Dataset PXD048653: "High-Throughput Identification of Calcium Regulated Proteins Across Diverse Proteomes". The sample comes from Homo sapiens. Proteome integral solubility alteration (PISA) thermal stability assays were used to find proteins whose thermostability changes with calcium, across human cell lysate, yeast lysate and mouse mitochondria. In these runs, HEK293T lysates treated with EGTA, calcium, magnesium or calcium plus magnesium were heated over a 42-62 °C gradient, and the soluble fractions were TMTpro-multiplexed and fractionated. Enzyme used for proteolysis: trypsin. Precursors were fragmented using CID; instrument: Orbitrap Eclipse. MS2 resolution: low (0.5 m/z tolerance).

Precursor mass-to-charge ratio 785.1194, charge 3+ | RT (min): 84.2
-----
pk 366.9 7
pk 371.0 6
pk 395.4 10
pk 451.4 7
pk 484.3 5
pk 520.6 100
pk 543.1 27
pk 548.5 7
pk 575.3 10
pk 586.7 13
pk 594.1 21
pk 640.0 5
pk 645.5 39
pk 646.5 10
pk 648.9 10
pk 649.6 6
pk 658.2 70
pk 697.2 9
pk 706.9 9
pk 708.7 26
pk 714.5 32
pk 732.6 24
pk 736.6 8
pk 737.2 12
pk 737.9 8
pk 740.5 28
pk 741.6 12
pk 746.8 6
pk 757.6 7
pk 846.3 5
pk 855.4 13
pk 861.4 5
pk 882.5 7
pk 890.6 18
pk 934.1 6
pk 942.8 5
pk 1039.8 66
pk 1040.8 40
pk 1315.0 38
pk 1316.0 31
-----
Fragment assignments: y1 at 451.4; y2 at 548.5; y3 at 645.5; y4 at 732.6; y4^2+ at 366.9; y6 at 942.8; y7 at 1039.8; y7^2+ at 520.6; y8^2+ at 736.6; y11^3+ at 594.1; y12^2+ at 934.1; y14^3+ at 708.7; y15^3+ at 737.9; b5 at 575.3; b8 at 882.5; b9 at 1315.0; b9^2+ at 658.2; b13^2+ at 855.4; b13-H2O^2+ at 846.3; y3 M+1 at 646.5; y7 M+1 at 1040.8; b9 M+1 at 1316.0
Sequences that fit:
1. [+42.0106]-TSPC[+57.0215]SPPLK[+304.2071]PPISPPK[+304.2071], probability 99%
Modifications: acetylation on the N-terminus, carbamidomethylation on C4, a TMTpro tag on K9 and a TMTpro tag on K16; Elemental formula: C95[13C]14H179N21[15N]4O29S; Theoretical neutral mass: 2352.3372 Da; Error: -0.4 ppm; Share of listed intensity explained: 71%; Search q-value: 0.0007; Protein: Actin maturation protease (ACTMAP, Q5BKX5); Protein positions: 2-17; Species: Homo sapiens; Neutral mass: 2352.336 Da